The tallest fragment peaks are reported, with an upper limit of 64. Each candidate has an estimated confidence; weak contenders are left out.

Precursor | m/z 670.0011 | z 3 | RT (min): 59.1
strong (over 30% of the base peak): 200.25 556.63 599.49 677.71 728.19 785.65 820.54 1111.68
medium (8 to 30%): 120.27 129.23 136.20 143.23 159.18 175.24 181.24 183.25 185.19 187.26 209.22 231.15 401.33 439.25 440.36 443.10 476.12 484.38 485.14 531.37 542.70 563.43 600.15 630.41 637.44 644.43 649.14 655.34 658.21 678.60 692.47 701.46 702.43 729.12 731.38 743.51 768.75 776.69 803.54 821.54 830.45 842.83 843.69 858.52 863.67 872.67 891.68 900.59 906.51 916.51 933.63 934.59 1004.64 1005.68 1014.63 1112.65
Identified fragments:
677.71  y_12 2+
728.19  y_13 2+
785.65  y_14 2+
599.49  y_10 2+
649.14  y_11 2+
900.59  y_16 2+
209.22  b_2
175.24  y_1
542.70  y_9 2+
439.25  b_4
701.46  y_5
842.83  y_15 2+
655.34  b_6
Putative IDs:
#1 [-17.0265]-QPDDDTGVNGIVLLC[+57.0215]RPR | 99%
Calculated monoisotopic mass: 2006.9844 Da
Error: -1.4 ppm
Intensity explained: 30%
Backbone bonds with an ion: 10 of 17
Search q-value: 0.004
From protein: Vitelline membrane outer layer protein 1 homolog (A0A913WQK0)
Order not fixed by the main ion series: Q1-P2, G10-L13, L14-P17

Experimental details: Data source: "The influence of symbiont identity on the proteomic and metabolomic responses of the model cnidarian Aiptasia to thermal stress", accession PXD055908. Taxon: Exaiptasia diaphana. Experimental condition: material: host tissue fraction (symbionts removed). The peptides come from proteins digested with trypsin. The spectra come from Orbitrap Fusion Lumos, and fragmentation was by HCD. Low-resolution MS/MS; allow 0.5 m/z on fragment masses.